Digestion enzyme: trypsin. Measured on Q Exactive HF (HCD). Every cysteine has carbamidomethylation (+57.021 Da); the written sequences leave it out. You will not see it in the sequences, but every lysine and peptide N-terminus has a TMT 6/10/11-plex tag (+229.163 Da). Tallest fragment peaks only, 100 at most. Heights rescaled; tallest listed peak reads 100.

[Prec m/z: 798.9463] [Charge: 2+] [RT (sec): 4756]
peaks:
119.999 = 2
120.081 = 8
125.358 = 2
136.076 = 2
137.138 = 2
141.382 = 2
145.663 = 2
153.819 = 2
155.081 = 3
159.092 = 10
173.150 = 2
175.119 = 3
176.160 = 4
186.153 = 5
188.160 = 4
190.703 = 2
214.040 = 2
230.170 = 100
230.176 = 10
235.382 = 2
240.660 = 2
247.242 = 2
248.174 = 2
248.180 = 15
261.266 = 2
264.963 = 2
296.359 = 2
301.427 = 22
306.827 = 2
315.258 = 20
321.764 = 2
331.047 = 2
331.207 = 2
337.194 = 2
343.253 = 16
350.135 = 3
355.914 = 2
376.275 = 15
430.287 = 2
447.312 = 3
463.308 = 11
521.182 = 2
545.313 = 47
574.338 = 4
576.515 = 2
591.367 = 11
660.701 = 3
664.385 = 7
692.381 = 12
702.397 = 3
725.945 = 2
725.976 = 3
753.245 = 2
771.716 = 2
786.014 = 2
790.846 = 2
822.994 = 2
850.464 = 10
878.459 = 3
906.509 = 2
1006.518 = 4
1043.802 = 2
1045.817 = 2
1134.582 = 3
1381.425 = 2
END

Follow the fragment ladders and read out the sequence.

Since the precursor at m/z 798.9463 has charge 2+, its neutral mass is 1595.878 Da.

From the C-terminus, the y series, with water plus one proton (19.018) as its origin:
y1 376.275: +357.257 = K(+229.16)
y2 463.308: +87.033 = S
y3 591.367: +128.059 = Q
Mass difference, last y ion to MH+: 1005.52 = a gap, left open

Beginning at a proton (1.007), read the b ions from the N-terminus:
b1 343.253: +342.246 = L/I with the terminal +229.16
b2 430.287: +87.034 = S
b3 545.313: +115.026 = D
b4 692.381: +147.068 = F
b5 878.459: +186.078 = W
b6 1006.518: +128.059 = Q
b7 1134.582: +128.064 = Q
Gap from the last b ion to MH+ - H2O: 444.29 = a gap that may be K(+229.16) + S (this step gives no order)

The sequence assigned to this spectrum is LSDFWQQSK, and its computed mass is 1595.871 Da. Note that the steps do not separate L from I.

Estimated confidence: 99%
Peak assignments: {"imm. F": 120.08, "imm. W": 159.09, "tag ion": 230.17, "a1": 315.26, "b1": 343.25, "SDF internal": 350.14, "y1": 376.28, "b2": 430.29, "y2": 463.31, "b3": 545.31, "y3-NH3": 574.34, "y3": 591.37, "a4": 664.39, "b4": 692.38, "y4-NH3": 702.40, "a5": 850.46, "b5": 878.46, "b6": 1006.52, "b7": 1134.58}